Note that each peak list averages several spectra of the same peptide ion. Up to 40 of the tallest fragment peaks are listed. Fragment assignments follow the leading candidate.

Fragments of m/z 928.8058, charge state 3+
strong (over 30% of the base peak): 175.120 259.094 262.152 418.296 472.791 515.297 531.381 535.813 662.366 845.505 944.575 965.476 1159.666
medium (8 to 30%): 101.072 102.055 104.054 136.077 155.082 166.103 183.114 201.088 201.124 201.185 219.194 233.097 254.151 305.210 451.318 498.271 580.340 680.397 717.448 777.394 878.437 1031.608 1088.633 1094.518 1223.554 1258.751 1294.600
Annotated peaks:
- y1 +R, 175.120
- y2 +S, 262.152
- y5 +PGV, 515.297
- y6 +F, 662.366
- y7 +D, 777.394
- y8 +T, 878.437
- y9 +S, 965.476
- y10 +E, 1094.518
- y11 +E, 1223.554
- y12 +A, 1294.600
- b1 +[iTRAQ8plex]-I, 418.296
- b2 +L, 531.381
- b4 +GE, 717.448
- b5 +Q, 845.505
- b6 +V, 944.575
- b7 +S, 1031.608
- b8 +G, 1088.633
- b9 +A, 1159.666
- b10 +V, 1258.751
- y5-NH3, 498.271
- internal PG, 155.082
- internal VT-H2O, 183.114
- internal AE, 201.088
- internal VT, 201.124
- internal TM, 233.097
- internal PGV, 254.151
- internal EE, 259.094
- Q immonium, 101.072
- E immonium, 102.055
- M immonium, 104.054
- tag ion, 305.210
ID: [iTRAQ8plex]-ILGEQVSGAVTMAEESTDFPGVSR, 99%
Modifications: an iTRAQ 8-plex tag on the N-terminus
Formula: C112[13C]7H194N31[15N]O42S
Calculated monoisotopic mass: 2783.3954 Da
Explained intensity: 82%
Protein: 1,4-alpha-glucan branching enzyme GlgB (glgB, P07762)
Residues: 445-468

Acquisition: Origin (species): Escherichia coli. Fragmentation by HCD.